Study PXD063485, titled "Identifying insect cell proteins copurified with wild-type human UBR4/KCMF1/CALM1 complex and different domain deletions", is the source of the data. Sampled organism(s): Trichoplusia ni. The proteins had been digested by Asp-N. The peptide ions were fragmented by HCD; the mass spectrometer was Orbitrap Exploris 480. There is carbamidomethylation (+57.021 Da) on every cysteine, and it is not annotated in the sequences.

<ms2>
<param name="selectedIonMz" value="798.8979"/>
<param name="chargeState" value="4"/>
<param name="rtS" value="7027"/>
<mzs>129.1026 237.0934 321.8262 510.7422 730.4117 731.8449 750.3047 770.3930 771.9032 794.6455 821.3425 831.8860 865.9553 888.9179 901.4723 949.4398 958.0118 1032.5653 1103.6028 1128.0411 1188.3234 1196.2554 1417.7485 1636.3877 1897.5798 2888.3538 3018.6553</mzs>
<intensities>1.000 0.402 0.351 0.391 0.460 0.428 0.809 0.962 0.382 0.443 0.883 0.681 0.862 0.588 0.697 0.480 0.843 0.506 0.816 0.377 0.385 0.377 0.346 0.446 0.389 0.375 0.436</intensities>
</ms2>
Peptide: DYRDAEAKAEEIAAEIENAASSKARIELE - 0.90
Molecular formula: C134H218N38O52; Monoisotopic mass: 3191.5582 Da; Precursor mass error: +1.3 ppm; Intensity explained: 57%; Bond coverage: 12 of 28; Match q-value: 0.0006; Taxon: Trichoplusia ni; Neutral mass: 3191.562 Da
Ion assignments:
  510.7422 b9(2+)
  730.4117 y6
  731.8449 b13(2+)
  750.3047 b6
  794.6455 parent-NH3(4+)
  821.3425 b7
  831.8860 b15(2+)
  865.9553 y16(2+)
  901.4723 y17(2+)
  949.4398 b8
  958.0118 y18(2+)
  1032.5653 y9
  1103.6028 y10
  1417.7485 y13